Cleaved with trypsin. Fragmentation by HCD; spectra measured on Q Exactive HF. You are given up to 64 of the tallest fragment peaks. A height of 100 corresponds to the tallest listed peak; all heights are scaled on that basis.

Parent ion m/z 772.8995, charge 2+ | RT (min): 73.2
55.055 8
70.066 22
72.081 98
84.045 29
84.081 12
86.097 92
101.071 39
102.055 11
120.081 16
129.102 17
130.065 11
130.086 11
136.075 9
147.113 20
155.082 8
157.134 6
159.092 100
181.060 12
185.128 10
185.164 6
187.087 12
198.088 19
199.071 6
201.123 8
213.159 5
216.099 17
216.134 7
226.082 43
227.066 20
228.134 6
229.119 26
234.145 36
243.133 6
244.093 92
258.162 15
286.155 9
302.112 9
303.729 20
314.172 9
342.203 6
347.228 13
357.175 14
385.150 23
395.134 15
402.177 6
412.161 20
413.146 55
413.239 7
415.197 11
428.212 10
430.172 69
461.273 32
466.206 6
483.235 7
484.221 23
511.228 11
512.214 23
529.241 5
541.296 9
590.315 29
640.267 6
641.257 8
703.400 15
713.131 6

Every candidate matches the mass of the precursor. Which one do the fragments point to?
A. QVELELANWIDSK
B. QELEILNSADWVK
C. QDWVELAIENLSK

Answer: C, QDWVELAIENLSK. Ion matches (b and y): 4 for A, 1 for B and 9 for C.

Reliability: firm
Fragment annotation: Imm-V at 72.081 | Imm-E-18 at 84.045 | Imm-K-17 at 84.081 | Imm-L/I at 86.097 | a1 at 101.071 | Imm-E at 102.055 | y1-18 at 129.102 | y1-17 at 130.086 | y1 at 147.113 | LA-28 internal at 157.134 | Imm-W at 159.092 | LA internal at 185.128 | LS internal at 201.123 | a2 at 216.099 | y2-18 at 216.134 | b2-18 at 226.082 | b2-17 at 227.066 | NL internal at 228.134 | VE internal at 229.119 | y2 at 234.145 | EL internal at 243.133 | b2 at 244.093 | WV-28 internal at 258.162 | WV internal at 286.155 | DW internal at 302.112 | ELA internal at 314.172 | VEL internal at 342.203 | y3 at 347.228 | IEN internal at 357.175 | a3 at 402.177 | b3-18 at 412.161 | b3-17 at 413.146 | VELA internal at 413.239 | WVE internal at 415.197 | AIEN internal at 428.212 | b3 at 430.172 | y4 at 461.273 | b4-18 at 511.228 | b4-17 at 512.214 | b4 at 529.241 | y5 at 590.315 | b5-18 at 640.267 | b5-17 at 641.257 | y6 at 703.400